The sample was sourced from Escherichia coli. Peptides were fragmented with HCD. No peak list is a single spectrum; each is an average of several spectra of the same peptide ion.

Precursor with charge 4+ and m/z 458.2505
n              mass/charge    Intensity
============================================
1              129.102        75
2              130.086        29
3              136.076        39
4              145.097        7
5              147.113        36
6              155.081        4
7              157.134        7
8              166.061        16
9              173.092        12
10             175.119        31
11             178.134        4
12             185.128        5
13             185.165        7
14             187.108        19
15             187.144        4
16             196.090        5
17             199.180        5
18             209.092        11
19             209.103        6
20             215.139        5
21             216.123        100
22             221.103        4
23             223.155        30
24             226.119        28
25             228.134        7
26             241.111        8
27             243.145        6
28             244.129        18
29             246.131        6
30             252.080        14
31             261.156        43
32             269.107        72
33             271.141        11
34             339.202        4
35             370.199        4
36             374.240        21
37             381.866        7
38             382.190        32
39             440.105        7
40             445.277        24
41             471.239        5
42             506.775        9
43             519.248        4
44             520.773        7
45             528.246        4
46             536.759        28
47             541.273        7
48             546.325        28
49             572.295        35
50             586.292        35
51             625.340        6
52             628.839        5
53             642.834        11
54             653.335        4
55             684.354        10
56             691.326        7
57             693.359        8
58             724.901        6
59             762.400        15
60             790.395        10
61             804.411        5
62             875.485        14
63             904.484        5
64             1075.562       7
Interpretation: MHIHENRPGVLTALNK
Chance of being right: 99%
Other possibilities: -
PTMs: none
Formula: C79H132N26O22S
Monoisotopic mass: 1828.9730 Da
Matched intensity: 48%
Bonds covered: 10 of 15
Species: Escherichia coli
Explained peaks: 147.113 is y1 | 261.156 is y2 | 374.240 is y3 | 445.277 is y4 | 546.325 is y5 | 724.901 is y13^2 | 269.107 is b2 | 382.190 is b3 | 519.248 is b4 | 536.759 is b9^2 | 586.292 is b10^2 | 642.834 is b11^2 | 693.359 is b12^2 | 129.102 is y1-18 | 130.086 is y1-17 | 243.145 is y2-18 | 244.129 is y2-17 | 528.246 is b9-17^2 | 684.354 is b12-18^2 | 241.111 is a2